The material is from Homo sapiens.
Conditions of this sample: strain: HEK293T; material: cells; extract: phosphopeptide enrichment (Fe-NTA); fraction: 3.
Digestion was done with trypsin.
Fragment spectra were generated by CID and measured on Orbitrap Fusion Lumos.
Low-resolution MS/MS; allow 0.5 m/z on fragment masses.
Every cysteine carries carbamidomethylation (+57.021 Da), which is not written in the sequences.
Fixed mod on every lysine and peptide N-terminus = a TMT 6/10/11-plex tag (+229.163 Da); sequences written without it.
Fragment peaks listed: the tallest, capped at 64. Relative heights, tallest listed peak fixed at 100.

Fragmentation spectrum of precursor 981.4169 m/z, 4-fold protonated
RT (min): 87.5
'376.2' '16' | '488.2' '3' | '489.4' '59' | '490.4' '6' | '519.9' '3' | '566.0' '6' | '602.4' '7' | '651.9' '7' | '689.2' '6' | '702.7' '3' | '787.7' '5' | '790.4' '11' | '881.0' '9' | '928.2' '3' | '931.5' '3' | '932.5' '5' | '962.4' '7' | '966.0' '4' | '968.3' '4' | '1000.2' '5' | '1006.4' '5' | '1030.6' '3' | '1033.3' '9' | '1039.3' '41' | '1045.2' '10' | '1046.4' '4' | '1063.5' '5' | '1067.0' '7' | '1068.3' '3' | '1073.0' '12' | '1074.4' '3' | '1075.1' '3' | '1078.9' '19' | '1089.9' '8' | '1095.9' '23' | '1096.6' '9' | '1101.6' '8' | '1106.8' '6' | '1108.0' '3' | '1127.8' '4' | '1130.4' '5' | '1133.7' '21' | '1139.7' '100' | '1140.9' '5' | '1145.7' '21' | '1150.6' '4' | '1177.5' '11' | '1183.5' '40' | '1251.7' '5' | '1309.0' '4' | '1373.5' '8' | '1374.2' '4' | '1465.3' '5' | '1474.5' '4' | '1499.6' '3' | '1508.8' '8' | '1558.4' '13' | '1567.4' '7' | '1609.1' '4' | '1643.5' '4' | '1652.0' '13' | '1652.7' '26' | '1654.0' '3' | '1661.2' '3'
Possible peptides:
1. QDRENEEGDTGNWYS(ph)S(ph)DEDEGGSSVTSILK - 75%
2. QDRENEEGDTGNWYSSDEDEGGS(ph)S(ph)VTSILK - 5%
Same sequence; the site is what is uncertain.
Measured neutral mass: 3921.638 Da
Assignments under the best match: y1 = 376.2, y2 = 489.4, y3 = 602.4, y5 = 790.4, y8 = 1063.5, y10 = 1177.5, b7 = 1130.4, b9++ = 651.9, b13++ = 881.0, b14++ = 962.4, b19++ = 1309.0, b20++ = 1373.5, b27++ = 1661.2, y17-H3PO4++ = 1033.3, y17-H2O++ = 1073.0, b27-H2O++ = 1652.0, b25-H2O++ or b25-NH3++ = 1558.4, y2 iso1 = 490.4